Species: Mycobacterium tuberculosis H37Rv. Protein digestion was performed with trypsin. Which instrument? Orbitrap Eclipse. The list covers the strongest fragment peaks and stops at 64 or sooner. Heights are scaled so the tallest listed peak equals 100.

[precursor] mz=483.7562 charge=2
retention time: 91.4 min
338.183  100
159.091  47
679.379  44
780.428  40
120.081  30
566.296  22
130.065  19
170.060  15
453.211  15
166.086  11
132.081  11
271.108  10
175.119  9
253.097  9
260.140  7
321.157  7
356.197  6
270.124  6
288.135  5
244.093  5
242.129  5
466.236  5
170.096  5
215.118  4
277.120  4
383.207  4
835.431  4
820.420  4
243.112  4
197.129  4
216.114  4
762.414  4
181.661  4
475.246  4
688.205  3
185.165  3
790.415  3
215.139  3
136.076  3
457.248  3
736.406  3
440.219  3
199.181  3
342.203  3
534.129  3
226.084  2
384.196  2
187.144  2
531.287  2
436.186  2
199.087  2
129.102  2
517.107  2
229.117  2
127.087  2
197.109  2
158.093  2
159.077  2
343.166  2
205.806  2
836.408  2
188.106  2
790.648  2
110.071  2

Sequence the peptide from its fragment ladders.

With a charge of 2+, the precursor at m/z 483.7562 amounts to 965.498 Da as a neutral molecule.

y series, read from the C-terminus, starting from water plus a proton (19.018):
y1 175.119: +156.101 = R
y2 338.183: +163.064 = Y
y3 453.211: +115.028 = D
y4 566.296: +113.085 = L/I
y5 679.379: +113.083 = L/I
y6 780.428: +101.049 = T
From: last y ion; to: whole peptide (MH+); difference: 186.08 = W

The peptide matched here is WTLLDYR; its mass is calculated as 965.497 Da. The mass differences alone cannot distinguish L from I.

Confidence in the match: confident
Matched peaks: immonium Y at 136.08, y(1)-17 at 158.09, immonium W at 159.09, y(1) at 175.12, internal-TL-28 at 187.14, internal-TL-18 at 197.13, internal-TL at 215.14, a(2) at 260.14, b(2)-18 at 270.12, b(2) at 288.14, y(2)-17 at 321.16, y(2) at 338.18, internal-LLD at 342.20, b(3)-18 at 383.21, y(3)-17 at 436.19, y(3) at 453.21, prec-17^2 at 475.25, y(4) at 566.30, y(5) at 679.38, y(6)-18 at 762.41, y(6) at 780.43